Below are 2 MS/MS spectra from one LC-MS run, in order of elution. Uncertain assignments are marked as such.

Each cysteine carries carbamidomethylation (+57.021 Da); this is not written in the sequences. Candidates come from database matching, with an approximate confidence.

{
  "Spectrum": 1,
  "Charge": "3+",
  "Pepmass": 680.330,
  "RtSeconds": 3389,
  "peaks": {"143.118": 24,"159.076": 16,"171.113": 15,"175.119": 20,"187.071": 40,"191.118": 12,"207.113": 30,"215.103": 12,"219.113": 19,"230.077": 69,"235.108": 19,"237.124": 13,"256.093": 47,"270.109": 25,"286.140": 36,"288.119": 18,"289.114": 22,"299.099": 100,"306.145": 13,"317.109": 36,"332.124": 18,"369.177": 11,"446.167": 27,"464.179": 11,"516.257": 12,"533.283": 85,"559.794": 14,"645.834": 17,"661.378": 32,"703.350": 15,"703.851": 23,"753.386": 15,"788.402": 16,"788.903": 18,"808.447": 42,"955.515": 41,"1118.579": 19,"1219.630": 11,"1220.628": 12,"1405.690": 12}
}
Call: [+43.0058]-ADSFAVDATYFFKPNFR (prob. 0.90)
Explained peaks:
143.118  internal-AV-CO
159.076  internal-DA-CO
171.113  internal-AV
175.119  y1
187.071  internal-DA
191.118  internal-FA-CO
207.113  internal-SF-CO
215.103  internal-VD
219.113  internal-FA
230.077  b2
235.108  internal-SF
270.109  internal-DAT-H2O
286.140  internal-AVD
288.119  internal-DAT
289.114  a3
299.099  b3-H2O
306.145  internal-SFA
317.109  b3
446.167  b4-H2O
464.179  b4
516.257  y4-NH3
533.283  y4
559.794  y8++
645.834  y10++
661.378  y5
703.350  y11++
703.851  y11++ 13C
788.402  y13++
788.903  y13++ 13C
808.447  y6
955.515  y7
1118.579  y8
1219.630  y9
1220.628  y9 13C
1405.690  y11

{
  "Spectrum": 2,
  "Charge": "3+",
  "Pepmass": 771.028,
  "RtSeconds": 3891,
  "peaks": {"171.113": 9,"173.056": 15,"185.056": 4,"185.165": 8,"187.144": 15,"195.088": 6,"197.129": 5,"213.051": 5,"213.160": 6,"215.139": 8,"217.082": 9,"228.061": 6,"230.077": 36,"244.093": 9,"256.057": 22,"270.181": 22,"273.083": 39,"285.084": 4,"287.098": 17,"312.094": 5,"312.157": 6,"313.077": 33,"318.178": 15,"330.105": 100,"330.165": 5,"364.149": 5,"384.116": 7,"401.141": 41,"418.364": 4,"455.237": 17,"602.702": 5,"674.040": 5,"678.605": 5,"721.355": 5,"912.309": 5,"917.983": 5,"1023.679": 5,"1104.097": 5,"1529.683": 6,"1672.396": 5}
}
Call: [+43.0058]-NDGALGVITDFTDIMSYHGNK (prob. 0.25)
Explained peaks:
171.113  internal-LG
173.056  internal-DG
185.165  internal-VI-CO
187.144  internal-IT-CO
195.088  internal-HG
197.129  internal-IT-H2O
213.160  internal-VI
215.139  internal-IT
217.082  internal-TD
244.093  internal-DGA
256.057  b2-NH3
270.181  internal-LGV
273.083  b2
312.094  b3-H2O
312.157  internal-ITD-H2O
313.077  b3-NH3
318.178  y3
330.105  b3
330.165  internal-ITD
364.149  internal-TDF
384.116  b4-NH3
401.141  b4
455.237  y4

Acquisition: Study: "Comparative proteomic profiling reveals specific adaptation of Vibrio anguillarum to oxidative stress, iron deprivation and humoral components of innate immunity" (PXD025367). Sample: Vibrio anguillarum. Cultures in LB with 2% salt (LBs20) at 25°C harvested at several OD600 values or grown in M9va with salmon serum; pellet and secretome separated, bead homogenization, TCA precipitation, trypsin digestion, nanoLC-MS/MS on Ultimate 3000 with Q Exactive. Proteolysis was carried out with trypsin. Which instrument and fragmentation? Q Exactive and HCD.